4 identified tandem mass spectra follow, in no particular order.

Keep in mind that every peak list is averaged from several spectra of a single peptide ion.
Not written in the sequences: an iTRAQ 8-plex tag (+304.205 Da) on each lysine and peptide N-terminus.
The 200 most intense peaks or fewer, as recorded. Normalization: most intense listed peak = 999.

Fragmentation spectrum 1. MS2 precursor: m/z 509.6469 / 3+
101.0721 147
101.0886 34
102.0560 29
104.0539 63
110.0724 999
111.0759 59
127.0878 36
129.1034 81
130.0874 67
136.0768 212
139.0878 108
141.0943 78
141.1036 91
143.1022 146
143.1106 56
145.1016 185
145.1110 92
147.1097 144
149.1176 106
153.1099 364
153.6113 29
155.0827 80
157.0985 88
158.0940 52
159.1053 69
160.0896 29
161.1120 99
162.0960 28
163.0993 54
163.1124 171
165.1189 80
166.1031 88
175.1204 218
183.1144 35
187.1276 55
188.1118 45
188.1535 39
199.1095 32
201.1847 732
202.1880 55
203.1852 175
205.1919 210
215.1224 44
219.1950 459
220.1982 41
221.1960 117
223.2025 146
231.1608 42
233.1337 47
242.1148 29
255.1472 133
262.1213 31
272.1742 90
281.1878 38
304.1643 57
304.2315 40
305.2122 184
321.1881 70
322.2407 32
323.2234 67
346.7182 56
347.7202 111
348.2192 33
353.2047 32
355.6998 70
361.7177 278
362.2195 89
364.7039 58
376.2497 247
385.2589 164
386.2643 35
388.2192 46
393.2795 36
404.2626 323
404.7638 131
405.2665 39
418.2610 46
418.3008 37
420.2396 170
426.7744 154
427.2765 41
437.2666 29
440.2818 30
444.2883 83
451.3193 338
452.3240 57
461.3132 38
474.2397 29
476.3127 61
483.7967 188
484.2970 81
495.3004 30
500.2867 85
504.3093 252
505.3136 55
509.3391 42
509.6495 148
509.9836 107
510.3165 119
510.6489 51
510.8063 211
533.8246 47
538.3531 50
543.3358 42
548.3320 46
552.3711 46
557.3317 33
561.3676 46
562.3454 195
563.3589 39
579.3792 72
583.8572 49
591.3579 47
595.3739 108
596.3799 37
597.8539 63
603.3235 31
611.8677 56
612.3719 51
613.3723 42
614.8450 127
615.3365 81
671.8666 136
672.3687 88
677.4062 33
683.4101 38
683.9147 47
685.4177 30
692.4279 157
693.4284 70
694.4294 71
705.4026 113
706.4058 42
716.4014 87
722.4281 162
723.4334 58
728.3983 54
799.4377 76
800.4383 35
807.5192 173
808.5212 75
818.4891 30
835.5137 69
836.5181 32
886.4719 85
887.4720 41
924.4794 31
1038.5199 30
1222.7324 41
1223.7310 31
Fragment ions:
ion	m/z
y1	451.3193
y2	538.3531
y3	595.3739
y4	692.4279
y4++	346.7182
b1	461.3132
b1++	231.1608
b3	722.4281
b3++	361.7177
b4	835.5137
b4++	418.2610
b6++	495.3004
b2-NH3	591.3579
b3-NH3	705.4026
b3-NH3++	353.2047
b4-NH3	818.4891
a3	694.4294
a4	807.5192
parent+++	509.6495
cleaved tag	305.2122
b3++ M+1	362.2195
y1 M+1	452.3240
parent+++ M+1	509.9836
parent+++ M+2	510.3165
parent+++ M+3	510.6489
y3 M+1	596.3799
y4 M+1	693.4284
b3-NH3 M+1	706.4058
b3 M+1	723.4334
a4 M+1	808.5212
b4 M+1	836.5181
Top hit: RFNIPGSK, fairly high, 90%
Modifications: only the fixed ones
Elemental formula: C55[13C]14H115N19[15N]2O17

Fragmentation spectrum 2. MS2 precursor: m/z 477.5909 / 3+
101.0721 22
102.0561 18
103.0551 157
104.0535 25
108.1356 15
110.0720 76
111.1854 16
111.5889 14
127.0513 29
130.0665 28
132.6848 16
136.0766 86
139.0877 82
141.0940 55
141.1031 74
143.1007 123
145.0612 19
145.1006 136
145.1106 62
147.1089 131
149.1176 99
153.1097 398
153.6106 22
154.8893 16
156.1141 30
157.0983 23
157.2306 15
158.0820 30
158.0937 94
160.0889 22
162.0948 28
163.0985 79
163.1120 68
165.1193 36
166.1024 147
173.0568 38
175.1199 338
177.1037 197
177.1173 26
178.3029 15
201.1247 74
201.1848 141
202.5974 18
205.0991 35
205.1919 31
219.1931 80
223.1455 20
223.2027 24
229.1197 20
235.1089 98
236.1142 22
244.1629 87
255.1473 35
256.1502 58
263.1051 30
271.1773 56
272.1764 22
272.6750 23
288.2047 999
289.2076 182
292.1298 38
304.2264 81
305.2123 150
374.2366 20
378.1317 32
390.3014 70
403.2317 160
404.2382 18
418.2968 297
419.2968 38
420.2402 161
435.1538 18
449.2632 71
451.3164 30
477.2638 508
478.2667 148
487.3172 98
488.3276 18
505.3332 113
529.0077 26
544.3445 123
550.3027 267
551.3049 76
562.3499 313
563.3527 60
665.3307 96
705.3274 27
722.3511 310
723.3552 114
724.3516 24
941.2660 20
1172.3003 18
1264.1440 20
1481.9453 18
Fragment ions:
ion	m/z
y1	175.1199
y2	288.2047
y3	403.2317
y4	550.3027
y5	665.3307
y6	722.3511
b1	418.2968
b2	505.3332
b3	562.3499
y1-NH3	158.0937
y2-NH3	271.1773
y6-NH3	705.3274
b2-H2O	487.3172
b3-H2O	544.3445
a1	390.3014
int. SG-H2O	127.0513
int. SG	145.0612
int. GN[+0.9840]	173.0568
int. GF-CO	177.1037
int. DL-CO	201.1247
int. GF	205.0991
int. DL	229.1197
int. N[+0.9840]F-CO	235.1089
int. N[+0.9840]F	263.1051
int. SGF	292.1298
int. N[+0.9840]FD	378.1317
int. GN[+0.9840]FD	435.1538
cleaved tag	305.2123
int. N[+0.9840]F-CO M+1	236.1142
y2-NH3 M+1	272.1764
y2 M+1	289.2076
y3 M+1	404.2382
b1 M+1	419.2968
b2-H2O M+1	488.3276
y4 M+1	551.3049
b3 M+1	563.3527
y6 M+1	723.3552
y6 M+2	724.3516
Top hit: LSGFGN[+0.9840]FDLR, high, 99%
Modifications: deamidation on N6
Elemental formula: C58[13C]7H99N16[15N]O19

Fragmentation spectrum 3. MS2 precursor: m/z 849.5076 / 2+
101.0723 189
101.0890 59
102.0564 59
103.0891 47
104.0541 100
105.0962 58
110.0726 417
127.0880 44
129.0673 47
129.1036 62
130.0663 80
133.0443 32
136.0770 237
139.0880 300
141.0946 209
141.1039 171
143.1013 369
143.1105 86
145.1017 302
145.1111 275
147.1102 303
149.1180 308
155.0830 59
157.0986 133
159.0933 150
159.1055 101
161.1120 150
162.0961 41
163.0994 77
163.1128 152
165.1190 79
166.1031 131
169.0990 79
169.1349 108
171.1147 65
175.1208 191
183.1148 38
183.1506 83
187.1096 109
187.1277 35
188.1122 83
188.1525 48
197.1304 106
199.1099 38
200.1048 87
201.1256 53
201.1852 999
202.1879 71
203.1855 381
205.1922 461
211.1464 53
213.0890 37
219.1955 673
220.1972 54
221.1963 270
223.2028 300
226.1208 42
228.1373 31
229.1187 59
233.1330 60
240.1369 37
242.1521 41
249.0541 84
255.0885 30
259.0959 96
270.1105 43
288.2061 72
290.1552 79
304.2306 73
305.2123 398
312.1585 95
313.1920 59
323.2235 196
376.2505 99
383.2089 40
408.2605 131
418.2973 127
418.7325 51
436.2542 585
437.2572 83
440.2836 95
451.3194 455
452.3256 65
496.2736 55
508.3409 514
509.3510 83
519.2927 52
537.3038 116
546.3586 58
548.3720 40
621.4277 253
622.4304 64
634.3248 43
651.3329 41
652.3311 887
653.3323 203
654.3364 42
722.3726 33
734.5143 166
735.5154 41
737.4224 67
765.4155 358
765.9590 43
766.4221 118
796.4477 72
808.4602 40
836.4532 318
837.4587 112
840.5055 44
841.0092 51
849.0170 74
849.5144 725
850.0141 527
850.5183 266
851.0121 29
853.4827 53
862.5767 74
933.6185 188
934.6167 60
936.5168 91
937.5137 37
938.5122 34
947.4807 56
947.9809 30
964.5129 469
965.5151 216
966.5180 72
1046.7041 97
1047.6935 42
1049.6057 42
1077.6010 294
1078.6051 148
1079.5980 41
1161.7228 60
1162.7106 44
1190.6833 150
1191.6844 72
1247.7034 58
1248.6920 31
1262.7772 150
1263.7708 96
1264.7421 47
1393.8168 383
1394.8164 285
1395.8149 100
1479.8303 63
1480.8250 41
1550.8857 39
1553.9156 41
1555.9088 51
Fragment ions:
ion	m/z
y1	451.3194
y2	508.3409
y3	621.4277
y4	734.5143
y5	862.5767
y6	933.6185
y7	1046.7041
y8	1161.7228
y9	1262.7772
b1	436.2542
b2	537.3038
b3	652.3311
b4	765.4155
b5	836.4532
b6	964.5129
b7	1077.6010
b8	1190.6833
b9	1247.7034
b2-H2O	519.2927
b3-H2O	634.3248
b6-NH3	947.4807
a1	408.2605
a4	737.4224
a5	808.4602
a6	936.5168
a7	1049.6057
parent-H2O++	840.5055
parent-NH3++	841.0092
parent++	849.5144
int. IAQ	313.1920
immonium Q	101.0723
immonium M	104.0541
cleaved tag	305.2123
b1 M+1	437.2572
y1 M+1	452.3256
y2 M+1	509.3510
y3 M+1	622.4304
b3 M+1	653.3323
b3 M+2	654.3364
y4 M+1	735.5154
b4 M+1	766.4221
b5 M+1	837.4587
parent++ M+1	850.0141
parent++ M+2	850.5183
parent++ M+3	851.0121
y6 M+1	934.6167
a6 M+1	937.5137
a6 M+2	938.5122
b6 M+1	965.5151
b6 M+2	966.5180
y7 M+1	1047.6935
b7 M+1	1078.6051
b7 M+2	1079.5980
y8 M+1	1162.7106
b8 M+1	1191.6844
b9 M+1	1248.6920
y9 M+1	1263.7708
Top hit: MTDIAQLLGK, high, 99%
Modifications: only the fixed ones
Elemental formula: C61[13C]14H132N18[15N]2O21S

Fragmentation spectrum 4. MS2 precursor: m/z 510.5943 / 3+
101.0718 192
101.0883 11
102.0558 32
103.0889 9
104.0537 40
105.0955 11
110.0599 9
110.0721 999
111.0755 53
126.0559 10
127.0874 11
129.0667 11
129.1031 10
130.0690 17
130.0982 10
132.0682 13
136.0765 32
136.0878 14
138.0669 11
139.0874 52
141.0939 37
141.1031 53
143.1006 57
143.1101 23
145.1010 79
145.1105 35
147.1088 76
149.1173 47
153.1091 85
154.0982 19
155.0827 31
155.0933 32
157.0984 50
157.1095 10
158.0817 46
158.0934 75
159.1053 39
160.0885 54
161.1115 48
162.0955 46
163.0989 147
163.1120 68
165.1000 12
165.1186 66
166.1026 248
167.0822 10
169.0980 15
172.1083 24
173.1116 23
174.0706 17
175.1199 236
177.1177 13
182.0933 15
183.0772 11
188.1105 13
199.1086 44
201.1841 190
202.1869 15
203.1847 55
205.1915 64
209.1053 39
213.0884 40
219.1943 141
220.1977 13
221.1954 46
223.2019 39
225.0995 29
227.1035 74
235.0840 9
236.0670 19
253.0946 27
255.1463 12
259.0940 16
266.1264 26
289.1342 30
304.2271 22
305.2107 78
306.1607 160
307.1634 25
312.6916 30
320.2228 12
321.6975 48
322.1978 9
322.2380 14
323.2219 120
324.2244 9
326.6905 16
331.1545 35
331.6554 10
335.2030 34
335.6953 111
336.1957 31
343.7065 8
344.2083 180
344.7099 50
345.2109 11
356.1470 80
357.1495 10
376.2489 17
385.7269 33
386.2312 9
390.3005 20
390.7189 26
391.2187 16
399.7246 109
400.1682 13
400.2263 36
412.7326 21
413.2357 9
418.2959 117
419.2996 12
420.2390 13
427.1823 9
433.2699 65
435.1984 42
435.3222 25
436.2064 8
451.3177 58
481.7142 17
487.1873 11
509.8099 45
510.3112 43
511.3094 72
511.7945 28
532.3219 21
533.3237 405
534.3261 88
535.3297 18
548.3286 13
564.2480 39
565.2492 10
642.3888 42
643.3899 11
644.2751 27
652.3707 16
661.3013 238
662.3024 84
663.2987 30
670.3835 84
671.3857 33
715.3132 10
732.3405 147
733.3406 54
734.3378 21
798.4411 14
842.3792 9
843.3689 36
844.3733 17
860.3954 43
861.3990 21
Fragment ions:
ion	m/z
y1	175.1199
y2	306.1607
y3	435.1984
y4	564.2480
y5	661.3013
y5++	331.1545
y6	732.3405
y7	860.3954
b1	418.2959
b2	533.3237
b3	670.3835
b3++	335.6953
b4	798.4411
b4++	399.7246
y1-H2O	157.1095
y1-NH3	158.0934
y2-NH3	289.1342
y5-NH3	644.2751
y6-NH3	715.3132
y7-H2O	842.3792
y7-NH3	843.3689
b3-H2O	652.3707
b3-H2O++	326.6905
b4-H2O++	390.7189
a1	390.3005
a3	642.3888
int. AP-CO	141.1031
int. AP	169.0980
int. PE-CO	199.1086
int. DH-CO	225.0995
int. PE	227.1035
int. DH	253.0946
int. EE	259.0940
int. HQ	266.1264
int. PEE	356.1470
int. APEE	427.1823
int. PEEM	487.1873
immonium Q	101.0718
immonium E	102.0558
immonium M	104.0537
immonium H	110.0721
cleaved tag	305.2107
immonium H M+1	111.0755
y2 M+1	307.1634
y5++ M+1	331.6554
b3++ M+1	336.1957
int. PEE M+1	357.1495
b4-H2O++ M+1	391.2187
b4++ M+1	400.2263
b1 M+1	419.2996
y3 M+1	436.2064
b2 M+1	534.3261
b2 M+2	535.3297
y4 M+1	565.2492
a3 M+1	643.3899
y5 M+1	662.3024
y5 M+2	663.2987
b3 M+1	671.3857
y6 M+1	733.3406
y6 M+2	734.3378
y7-NH3 M+1	844.3733
y7 M+1	861.3990
Top hit: LDHQAPEEMR, high, 99%
Modifications: only the fixed ones
Elemental formula: C57[13C]7H104N19[15N]O21S

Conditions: The biological material was derived from Escherichia coli. Tandem mass spectra were obtained by HCD.